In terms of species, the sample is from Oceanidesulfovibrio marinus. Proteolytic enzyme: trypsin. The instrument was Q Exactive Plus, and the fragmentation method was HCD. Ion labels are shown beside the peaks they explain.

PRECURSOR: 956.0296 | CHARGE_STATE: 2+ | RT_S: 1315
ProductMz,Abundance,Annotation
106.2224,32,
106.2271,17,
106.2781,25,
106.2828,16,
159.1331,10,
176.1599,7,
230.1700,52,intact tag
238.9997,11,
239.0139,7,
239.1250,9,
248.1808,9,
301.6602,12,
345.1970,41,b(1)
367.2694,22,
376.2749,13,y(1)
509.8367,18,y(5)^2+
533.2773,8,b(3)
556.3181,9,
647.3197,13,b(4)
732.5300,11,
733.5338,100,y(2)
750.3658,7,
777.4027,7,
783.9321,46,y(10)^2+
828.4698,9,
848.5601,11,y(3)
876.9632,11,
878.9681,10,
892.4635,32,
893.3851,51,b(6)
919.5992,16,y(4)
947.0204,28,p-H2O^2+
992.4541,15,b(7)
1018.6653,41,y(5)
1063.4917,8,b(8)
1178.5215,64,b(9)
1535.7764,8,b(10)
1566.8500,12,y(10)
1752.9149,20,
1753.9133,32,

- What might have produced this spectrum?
    (tmt)-DSTNMDVADK(tmt)K(tmt), probability 99%

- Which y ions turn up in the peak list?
  y1, y2, y3, y4, y5 and y10.